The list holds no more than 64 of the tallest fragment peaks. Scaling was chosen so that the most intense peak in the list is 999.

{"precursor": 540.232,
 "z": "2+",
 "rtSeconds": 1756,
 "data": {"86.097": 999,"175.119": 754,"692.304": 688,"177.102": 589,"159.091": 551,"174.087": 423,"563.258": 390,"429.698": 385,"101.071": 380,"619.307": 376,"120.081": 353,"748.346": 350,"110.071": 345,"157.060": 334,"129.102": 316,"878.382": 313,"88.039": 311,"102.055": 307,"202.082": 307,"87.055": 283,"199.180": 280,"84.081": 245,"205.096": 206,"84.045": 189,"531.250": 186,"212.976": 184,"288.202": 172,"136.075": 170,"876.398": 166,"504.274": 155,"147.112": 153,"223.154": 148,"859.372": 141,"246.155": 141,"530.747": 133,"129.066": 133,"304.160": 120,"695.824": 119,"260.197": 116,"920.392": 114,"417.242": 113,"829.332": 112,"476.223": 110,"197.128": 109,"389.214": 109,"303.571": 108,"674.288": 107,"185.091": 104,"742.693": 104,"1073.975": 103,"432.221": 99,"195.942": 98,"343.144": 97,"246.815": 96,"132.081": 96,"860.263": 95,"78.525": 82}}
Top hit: NSWEMQER, high, 99%
Mods: none | Calculated mass: 1078.4502 Da | Explained intensity: 36% | From protein: Golgin B1 (GOLGB1, A0AAA9SMB5) | Residues: 2967-2974 | Taxon: Bos taurus | Neutral mass: 1078.449 Da
Assigned peaks: 175.12 (y(1)) | 692.30 (y(5)) | 159.09 (W immonium) | 174.09 (a(2)) | 563.26 (y(4)) | 101.07 (Q immonium) | 878.38 (y(6)) | 102.06 (E immonium) | 202.08 (b(2)) | 87.06 (a(1)) | 84.05 (E-H2O immonium) | 304.16 (y(2)) | 674.29 (y(5)-H2O) | 432.22 (y(3))
Likely also present: GFQEDSEIR/2 at m/z 540.75, with 205.10 (b(2)) | 288.20 (y(2)) | 417.24 (y(3)) | 504.27 (y(4)) | 619.31 (y(5)) | 748.35 (y(6))

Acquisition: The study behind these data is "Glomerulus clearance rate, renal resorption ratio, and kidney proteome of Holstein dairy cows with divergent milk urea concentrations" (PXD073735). The sample originates from Bos taurus. Recorded for this sample: strain: German Holstein; material: kidney cortex and medulla; medium: total mixed ration, 15% crude protein. Digestion protease: trypsin. Data acquired on Q Exactive HF.